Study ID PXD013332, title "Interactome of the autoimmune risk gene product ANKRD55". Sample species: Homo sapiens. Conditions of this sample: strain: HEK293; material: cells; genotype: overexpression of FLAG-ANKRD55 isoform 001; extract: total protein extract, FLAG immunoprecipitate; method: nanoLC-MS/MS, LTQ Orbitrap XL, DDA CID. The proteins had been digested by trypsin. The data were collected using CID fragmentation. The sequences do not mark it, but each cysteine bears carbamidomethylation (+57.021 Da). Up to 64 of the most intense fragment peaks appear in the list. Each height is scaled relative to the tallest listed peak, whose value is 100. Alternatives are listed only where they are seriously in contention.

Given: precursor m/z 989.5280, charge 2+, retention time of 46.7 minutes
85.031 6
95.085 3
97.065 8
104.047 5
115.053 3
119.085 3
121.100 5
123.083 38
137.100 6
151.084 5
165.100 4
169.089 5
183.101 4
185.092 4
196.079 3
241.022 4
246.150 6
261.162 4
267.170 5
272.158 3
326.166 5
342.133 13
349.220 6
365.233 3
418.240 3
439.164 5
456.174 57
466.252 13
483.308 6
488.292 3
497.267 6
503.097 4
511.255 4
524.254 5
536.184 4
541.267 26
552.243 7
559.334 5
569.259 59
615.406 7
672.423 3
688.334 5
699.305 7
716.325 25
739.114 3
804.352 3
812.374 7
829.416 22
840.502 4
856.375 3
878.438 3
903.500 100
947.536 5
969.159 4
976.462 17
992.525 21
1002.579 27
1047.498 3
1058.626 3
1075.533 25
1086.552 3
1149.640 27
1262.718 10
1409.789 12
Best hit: PDENIFLFVPNLIGYAR
Certainty: fairly confident
Calculated mass: 1977.0360 Da; Error: +2.8 ppm; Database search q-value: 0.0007; From protein: CDP-diacylglycerol--inositol 3-phosphatidyltransferase (CDIPT, O14735); Position in protein: 2-18; Precursor neutral mass: 1977.041 Da
Fragment matches:
85.031 6 unknown
95.085 3 unknown
97.065 8 unknown
104.047 5 unknown
115.053 3 unknown
119.085 3 unknown
121.100 5 unknown
123.083 38 unknown
137.100 6 unknown
151.084 5 unknown
165.100 4 unknown
169.089 5 unknown
183.101 4 unknown
185.092 4 a2+
196.079 3 unknown
241.022 4 unknown
246.150 6 unknown
261.162 4 int. IF
267.170 5 unknown
272.158 3 unknown
326.166 5 unknown
342.133 13 b3+
349.220 6 unknown
365.233 3 unknown
418.240 3 unknown
439.164 5 unknown
456.174 57 b4+
466.252 13 unknown
483.308 6 unknown
488.292 3 unknown
497.267 6 unknown
503.097 4 unknown
511.255 4 unknown
524.254 5 unknown
536.184 4 unknown
541.267 26 unknown
552.243 7 unknown
559.334 5 unknown
569.259 59 b5+
615.406 7 unknown
672.423 3 unknown
688.334 5 a6+
699.305 7 b6-NH3+
716.325 25 b6+
739.114 3 unknown
804.352 3 unknown
812.374 7 b7-NH3+
829.416 22 b7+
840.502 4 unknown
856.375 3 unknown
878.438 3 unknown
903.500 100 y8+
947.536 5 unknown
969.159 4 unknown
976.462 17 b8+
992.525 21 unknown
1002.579 27 y9+
1047.498 3 unknown
1058.626 3 unknown
1075.533 25 b9+
1086.552 3 unknown
1149.640 27 y10+
1262.718 10 y11+
1409.789 12 y12+